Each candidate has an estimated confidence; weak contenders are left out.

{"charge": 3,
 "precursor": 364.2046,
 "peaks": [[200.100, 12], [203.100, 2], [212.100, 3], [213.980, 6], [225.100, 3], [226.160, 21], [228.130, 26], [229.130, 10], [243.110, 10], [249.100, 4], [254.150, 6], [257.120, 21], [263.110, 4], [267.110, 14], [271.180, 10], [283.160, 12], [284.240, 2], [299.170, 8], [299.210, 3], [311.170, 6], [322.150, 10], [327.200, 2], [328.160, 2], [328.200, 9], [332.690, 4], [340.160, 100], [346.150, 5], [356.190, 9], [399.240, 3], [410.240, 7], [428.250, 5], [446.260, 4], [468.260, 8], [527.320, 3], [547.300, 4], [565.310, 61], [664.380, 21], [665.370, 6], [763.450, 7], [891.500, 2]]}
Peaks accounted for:
| m/z | ion |
|---|---|
| 243.11 | y2 +SH |
| 340.16 | y3 +P |
| 468.26 | y4 +K |
| 565.31 | y5 +P |
| 283.16 | y5++ |
| 664.38 | y6 +V |
| 332.69 | y6++ |
| 763.45 | y7 +V |
| 891.50 | y9 +GA |
| 446.26 | y9++ |
| 200.10 | b3 +AGA |
| 257.12 | b4 +G |
| 328.16 | b5 +A |
| 225.10 | y2-H2O |
| 322.15 | y3-H2O |
| 547.30 | y5-H2O |
| 229.13 | a4 |
| 299.17 | int AGAV |
| 410.24 | int PKPS |
Leading candidate: AGAGAVVPKPSH
How sure: 99%
Mods: none | Calculated mass: 1089.5931 Da | Matched intensity: 67% | Bond coverage: 8 of 11 | Organism: Rattus norvegicus | Peptide ends: one end was not made by the enzyme

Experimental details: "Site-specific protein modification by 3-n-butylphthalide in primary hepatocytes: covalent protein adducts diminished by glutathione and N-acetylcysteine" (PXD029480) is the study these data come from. The sample is from Rattus norvegicus. Cleavage enzyme: trypsin. Instrument | Q Exactive HF-X.